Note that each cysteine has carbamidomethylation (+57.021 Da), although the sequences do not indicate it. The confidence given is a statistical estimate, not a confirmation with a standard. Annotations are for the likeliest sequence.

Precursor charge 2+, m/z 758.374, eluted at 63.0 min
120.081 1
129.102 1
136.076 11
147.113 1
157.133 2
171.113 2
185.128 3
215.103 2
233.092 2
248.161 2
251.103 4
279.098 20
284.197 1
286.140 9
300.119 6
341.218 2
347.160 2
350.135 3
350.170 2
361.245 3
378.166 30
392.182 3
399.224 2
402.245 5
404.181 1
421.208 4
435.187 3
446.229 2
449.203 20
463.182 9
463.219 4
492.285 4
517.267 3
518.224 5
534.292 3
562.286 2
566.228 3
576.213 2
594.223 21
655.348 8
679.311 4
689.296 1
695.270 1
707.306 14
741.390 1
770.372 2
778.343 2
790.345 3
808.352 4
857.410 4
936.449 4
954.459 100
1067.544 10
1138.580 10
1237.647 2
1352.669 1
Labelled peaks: 147.113 (y(1) +K), 248.161 (y(2) +T), 361.245 (y(3) +I), 492.285 (y(4) +M), 655.348 (y(5) +Y), 770.372 (y(6) +D), 857.410 (y(7) +S), 954.459 (y(8) +P), 1067.544 (y(9) +I), 1138.580 (y(10) +A), 1237.647 (y(11) +V), 1352.669 (y(12) +D), 279.098 (b(2) +YD), 378.166 (b(3) +V), 449.203 (b(4) +A), 562.286 (b(5) +I), 129.102 (y(1)-H2O), 936.449 (y(8)-H2O), 251.103 (a(2)), 350.170 (a(3)), 421.208 (a(4)), 534.292 (a(5)), 157.133 (internal AI-CO), 171.113 (internal VA), 185.128 (internal AI), 215.103 (internal DV), 284.197 (internal VAI), 286.140 (internal DVA), 300.119 (internal PSD), 399.224 (internal DVAI), 463.182 (internal PSDY), 594.223 (internal PSDYM), 707.306 (internal PSDYMI), 136.076 (imm(Y))
Top candidate: YDVAIPSDYMITK
ID confidence: 0.99
Chemical formula: C69H106N14O22S
Monoisotopic mass: 1514.7327 Da
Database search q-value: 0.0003
Precursor neutral mass: 1514.733 Da

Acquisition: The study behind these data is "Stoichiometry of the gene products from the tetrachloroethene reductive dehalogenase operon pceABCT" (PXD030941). The digesting enzyme was trypsin. Data acquired on Orbitrap Exploris 480.